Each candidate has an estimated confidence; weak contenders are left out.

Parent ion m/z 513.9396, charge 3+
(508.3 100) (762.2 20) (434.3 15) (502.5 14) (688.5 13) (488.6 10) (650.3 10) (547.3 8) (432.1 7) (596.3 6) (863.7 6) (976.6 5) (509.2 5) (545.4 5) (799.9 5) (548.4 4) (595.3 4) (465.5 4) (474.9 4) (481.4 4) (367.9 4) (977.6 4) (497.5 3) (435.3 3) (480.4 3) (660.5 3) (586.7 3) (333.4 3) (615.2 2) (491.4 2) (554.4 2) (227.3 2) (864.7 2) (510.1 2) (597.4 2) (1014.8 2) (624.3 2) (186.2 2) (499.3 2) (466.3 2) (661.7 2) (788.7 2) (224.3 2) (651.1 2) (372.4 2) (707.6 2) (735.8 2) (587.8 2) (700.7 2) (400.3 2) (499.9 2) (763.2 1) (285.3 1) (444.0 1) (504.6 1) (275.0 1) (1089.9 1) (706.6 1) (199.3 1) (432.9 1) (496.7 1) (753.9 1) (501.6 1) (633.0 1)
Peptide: QLFHPEQLITGKE
Chance of being right: 0.50
Other possibilities: QIFHPEQLITGKE 0.50
Measured neutral mass: 1538.797 Da
Fragment matches (top candidate):
(508.3 100) [n/a] (762.2 20) [n/a] (434.3 15) [y4] (502.5 14) [n/a] (688.5 13) [n/a] (488.6 10) [b8-H2O^2] (650.3 10) [y11^2] (547.3 8) [y5] (432.1 7) [n/a] (596.3 6) [n/a] (863.7 6) [n/a] (976.6 5) [b8-NH3] (509.2 5) [n/a] (545.4 5) [n/a] (799.9 5) [n/a] (548.4 4) [n/a] (595.3 4) [n/a] (465.5 4) [n/a] (474.9 4) [n/a] (481.4 4) [n/a] (367.9 4) [n/a] (977.6 4) [b8-NH3 M+1] (497.5 3) [b8^2] (435.3 3) [y4 M+1] (480.4 3) [n/a] (660.5 3) [y6] (586.7 3) [n/a] (333.4 3) [y3] (615.2 2) [n/a] (491.4 2) [n/a] (554.4 2) [n/a] (227.3 2) [n/a] (864.7 2) [n/a] (510.1 2) [n/a] (597.4 2) [n/a] (1014.8 2) [n/a] (624.3 2) [n/a] (186.2 2) [n/a] (499.3 2) [n/a] (466.3 2) [n/a] (661.7 2) [n/a] (788.7 2) [n/a] (224.3 2) [n/a] (651.1 2) [n/a] (372.4 2) [n/a] (707.6 2) [n/a] (735.8 2) [n/a] (587.8 2) [n/a] (700.7 2) [n/a] (400.3 2) [n/a] (499.9 2) [n/a] (763.2 1) [n/a] (285.3 1) [n/a] (444.0 1) [n/a] (504.6 1) [n/a] (275.0 1) [n/a] (1089.9 1) [n/a] (706.6 1) [n/a] (199.3 1) [n/a] (432.9 1) [n/a] (496.7 1) [n/a] (753.9 1) [n/a] (501.6 1) [n/a] (633.0 1) [n/a]

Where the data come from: The sample material stems from Homo sapiens. Proteolysis was carried out with trypsin. Spectra were recorded on LTQ Orbitrap Velos using CID fragmentation. Low-resolution MS/MS; allow 0.5 m/z on fragment masses.